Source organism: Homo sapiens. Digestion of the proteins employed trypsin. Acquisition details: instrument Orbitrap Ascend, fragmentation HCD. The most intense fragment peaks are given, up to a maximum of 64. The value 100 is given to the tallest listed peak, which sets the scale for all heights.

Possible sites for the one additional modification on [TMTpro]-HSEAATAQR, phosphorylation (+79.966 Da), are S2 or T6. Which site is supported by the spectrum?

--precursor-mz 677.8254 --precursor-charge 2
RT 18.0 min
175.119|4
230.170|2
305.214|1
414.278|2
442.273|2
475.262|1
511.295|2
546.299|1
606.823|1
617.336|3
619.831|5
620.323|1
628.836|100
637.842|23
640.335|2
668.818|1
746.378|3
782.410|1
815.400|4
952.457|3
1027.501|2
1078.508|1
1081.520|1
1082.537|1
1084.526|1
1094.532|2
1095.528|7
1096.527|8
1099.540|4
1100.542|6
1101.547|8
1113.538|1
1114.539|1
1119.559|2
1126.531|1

The fragment evidence, y4 at 475.262, y6 at 617.336 and y7 at 746.378, agrees with S2 but not with T6. [TMTpro]-HS[Phospho]EAATAQR, modified at S2.

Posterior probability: 0.99
Marked peaks:
175.119 → y1
305.214 → intact tag
414.278 → a1
442.273 → b1
475.262 → y4
511.295 → b2-H3PO4
546.299 → y5
617.336 → y6
628.836 → parent-H3PO4 2+
640.335 → b3-H3PO4
668.818 → parent-H2O 2+
746.378 → y7
782.410 → b5-H3PO4
815.400 → y8-H3PO4